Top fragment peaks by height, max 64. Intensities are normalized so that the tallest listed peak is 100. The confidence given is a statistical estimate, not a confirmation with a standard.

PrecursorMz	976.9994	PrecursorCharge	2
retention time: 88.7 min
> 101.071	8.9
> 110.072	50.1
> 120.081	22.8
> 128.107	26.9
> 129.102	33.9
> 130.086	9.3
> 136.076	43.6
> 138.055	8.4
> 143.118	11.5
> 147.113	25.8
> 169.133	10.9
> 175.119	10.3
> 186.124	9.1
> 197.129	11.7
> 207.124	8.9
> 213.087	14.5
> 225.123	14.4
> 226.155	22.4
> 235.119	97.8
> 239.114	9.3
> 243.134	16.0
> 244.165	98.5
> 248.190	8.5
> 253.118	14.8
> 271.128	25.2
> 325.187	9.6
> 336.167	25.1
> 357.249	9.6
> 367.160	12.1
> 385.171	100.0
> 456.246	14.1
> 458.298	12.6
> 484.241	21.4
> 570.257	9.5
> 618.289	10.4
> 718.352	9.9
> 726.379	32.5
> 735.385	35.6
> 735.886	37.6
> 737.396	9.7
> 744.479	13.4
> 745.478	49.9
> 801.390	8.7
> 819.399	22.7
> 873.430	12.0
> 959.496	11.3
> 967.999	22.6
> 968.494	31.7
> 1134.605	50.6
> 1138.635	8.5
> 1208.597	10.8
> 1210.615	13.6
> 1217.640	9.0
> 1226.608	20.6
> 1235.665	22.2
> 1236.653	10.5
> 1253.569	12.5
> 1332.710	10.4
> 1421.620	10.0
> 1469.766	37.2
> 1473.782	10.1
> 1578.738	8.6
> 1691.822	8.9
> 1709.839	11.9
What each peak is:
147.113 → y1 +K
244.165 → y2 +P
357.249 → y3 +L
458.298 → y4 +T
1134.605 → y10
1469.766 → y13 +PHT
735.385 → y13 2+
271.128 → b2 +[Acetyl]-LD
385.171 → b3 +N
484.241 → b4 +V
718.352 → b6 +PH
819.399 → b7 +T
1253.569 → b11
1709.839 → b15
129.102 → y1-H2O
130.086 → y1-NH3
226.155 → y2-H2O
1217.640 → y11-H2O
726.379 → y13-H2O 2+
253.118 → b2-H2O
367.160 → b3-H2O
801.390 → b7-H2O
618.289 → b11-H2O 2+
1578.738 → b14-H2O
1691.822 → b15-H2O
128.107 → a1
243.134 → a2
456.246 → a4
967.999 → prec-H2O 2+
968.494 → prec-NH3 2+
169.133 → int(VP-CO)
197.129 → int(VP)
207.124 → int(PH-CO)
235.119 → int(PH)
239.114 → int(HT)
336.167 → int(PHT)
110.072 → immonium H
136.076 → immonium Y
735.886 → y13 2+ isotope
Top hit: [Acetyl]-LDNVPHTPSSYIETLPK (high)
Calculated monoisotopic mass: 1951.9891 Da | Error: -2.5 ppm | Explained intensity: 76% | Backbone bonds with an ion: 10 of 16 | Protein: Nucleosome assembly protein 1-like 4 (NAP1L4, Q99733) | Location: 45-61 | Organism: Homo sapiens | Measured neutral mass: 1951.984 Da

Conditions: This one is from Homo sapiens. Sample details: strain: SH-SY5Y; material: cells; genotype: tetracycline-inducible TrkA expression, induced; treatment: NGF, unstimulated control (SILAC mix); method: Q Exactive, triple SILAC labelling; extract: whole proteome, fractionated; silac time points: 0, 24, 48 h; fraction: F6. The sample was digested using trypsin. Fragmentation was carried out by HCD.